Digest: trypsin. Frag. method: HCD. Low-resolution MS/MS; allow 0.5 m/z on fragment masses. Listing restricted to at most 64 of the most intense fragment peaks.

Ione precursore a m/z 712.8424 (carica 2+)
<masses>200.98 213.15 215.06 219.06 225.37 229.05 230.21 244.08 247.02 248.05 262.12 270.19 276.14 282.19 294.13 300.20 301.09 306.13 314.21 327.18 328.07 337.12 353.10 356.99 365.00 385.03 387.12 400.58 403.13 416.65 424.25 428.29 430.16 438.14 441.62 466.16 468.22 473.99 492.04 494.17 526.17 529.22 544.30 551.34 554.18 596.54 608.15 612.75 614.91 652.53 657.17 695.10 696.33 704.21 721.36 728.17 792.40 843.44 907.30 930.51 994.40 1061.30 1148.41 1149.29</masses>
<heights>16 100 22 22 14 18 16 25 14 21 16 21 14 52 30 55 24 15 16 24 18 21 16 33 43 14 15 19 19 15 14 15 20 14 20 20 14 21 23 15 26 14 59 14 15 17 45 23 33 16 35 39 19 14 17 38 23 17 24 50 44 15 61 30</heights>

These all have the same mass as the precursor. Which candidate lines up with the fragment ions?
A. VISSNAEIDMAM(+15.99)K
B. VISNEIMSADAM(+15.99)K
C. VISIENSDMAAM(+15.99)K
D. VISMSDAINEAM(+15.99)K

D
Matches (b and y ions) = 5 for A, 7 for B, 5 for C and 11 for D.

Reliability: 99%
Marked peaks: b2 = 213.15; y2-H2O = 276.14; b3-H2O = 282.19; y2 = 294.13; b3 = 300.20; y3 = 365.00; a4 = 403.13; y4 = 494.17; y5 = 608.15; y6 = 721.36; y7 = 792.40; y8 = 907.30; y9 = 994.40